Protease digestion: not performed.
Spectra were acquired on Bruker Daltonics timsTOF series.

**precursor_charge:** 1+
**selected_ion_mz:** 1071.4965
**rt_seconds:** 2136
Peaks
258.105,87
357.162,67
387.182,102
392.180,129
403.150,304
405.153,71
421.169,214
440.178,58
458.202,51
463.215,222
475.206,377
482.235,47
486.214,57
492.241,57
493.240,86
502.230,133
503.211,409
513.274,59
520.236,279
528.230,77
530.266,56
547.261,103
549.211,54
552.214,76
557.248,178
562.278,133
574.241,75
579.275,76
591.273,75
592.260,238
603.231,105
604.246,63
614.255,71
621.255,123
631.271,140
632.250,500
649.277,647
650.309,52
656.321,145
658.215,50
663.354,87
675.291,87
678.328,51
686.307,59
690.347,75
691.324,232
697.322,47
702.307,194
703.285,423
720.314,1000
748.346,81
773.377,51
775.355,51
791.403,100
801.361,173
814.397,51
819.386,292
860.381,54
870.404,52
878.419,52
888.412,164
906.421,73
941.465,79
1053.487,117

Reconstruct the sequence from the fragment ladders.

With a charge of 1+, the precursor at m/z 1071.4965 amounts to 1070.489 Da as a neutral molecule.

We read the b series from the N-terminus, starting from a proton (1.007):
b2 258.105: +257.098 = possibly A + W, or E + Q (order not shown)
b3 421.169: +163.064 = Y
b4 520.236: +99.067 = V
b5 649.277: +129.041 = E
b6 720.314: +71.037 = A
b7 819.386: +99.072 = V
b8 906.421: +87.035 = S
Difference between MH+ less water and the last b ion: 147.06 = F

Reading, N- to C-terminus: {257.098}YVEAVSF (unresolved stretches are given as masses).

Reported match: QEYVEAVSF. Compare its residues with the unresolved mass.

QE accounts for the 257.098 gap (calc. 257.101).
Calculated mass 1070.492 Da; observed 1070.489 Da.

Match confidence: very strong
Peak assignments: 258.105 is b2 | 387.182 is int(EAVS) | 392.180 is int(EYV) | 421.169 is b3 | 463.215 is int(YVEA) | 492.241 is a4 | 502.230 is b4-H2O | 503.211 is b4-NH3 | 520.236 is b4 | 631.271 is b5-H2O | 632.250 is b5-NH3 | 649.277 is b5 | 702.307 is b6-H2O | 703.285 is b6-NH3 | 720.314 is b6 | 801.361 is b7-H2O | 814.397 is y7 | 819.386 is b7 | 878.419 is a8 | 888.412 is b8-H2O | 906.421 is b8 | 1053.487 is precursor-H2O